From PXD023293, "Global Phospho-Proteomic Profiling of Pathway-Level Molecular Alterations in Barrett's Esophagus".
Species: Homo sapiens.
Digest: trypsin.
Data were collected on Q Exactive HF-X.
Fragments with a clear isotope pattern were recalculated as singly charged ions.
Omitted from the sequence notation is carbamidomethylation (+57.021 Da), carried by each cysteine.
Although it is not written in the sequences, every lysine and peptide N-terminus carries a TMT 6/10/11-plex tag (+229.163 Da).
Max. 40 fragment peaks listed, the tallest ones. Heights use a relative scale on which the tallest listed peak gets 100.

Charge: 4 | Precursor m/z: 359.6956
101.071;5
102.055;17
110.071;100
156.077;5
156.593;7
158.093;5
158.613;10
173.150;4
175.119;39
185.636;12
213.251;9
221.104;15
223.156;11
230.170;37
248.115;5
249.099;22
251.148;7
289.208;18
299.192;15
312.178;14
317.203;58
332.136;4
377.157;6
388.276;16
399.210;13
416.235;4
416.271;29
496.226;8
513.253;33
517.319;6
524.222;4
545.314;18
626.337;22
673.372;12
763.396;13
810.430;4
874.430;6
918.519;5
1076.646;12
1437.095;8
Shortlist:
1) SVEQHINSHR 0.99
PTMs: only the fixed ones
Elemental formula: C57[13C]4H99N20[15N]O19
Explained intensity: 78%
Cleavages seen: 9 of 9
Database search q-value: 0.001
Species: Homo sapiens
Measured neutral mass: 1434.753 Da
Fragment assignments: 175.119: y1 | 312.178: y2 | 156.593: y2(2+) | 399.210: y3 | 513.253: y4 | 626.337: y5 | 763.396: y6 | 317.203: b1 | 416.271: b2 | 545.314: b3 | 673.372: b4 | 810.430: b5 | 158.093: y1-NH3 | 496.226: y4-NH3 | 874.430: y7-NH3 | 289.208: a1 | 388.276: a2 | 517.319: a3 | 223.156: int HI-CO | 251.148: int HI | 101.071: Q immonium | 102.055: E immonium | 110.071: H immonium | 230.170: whole tag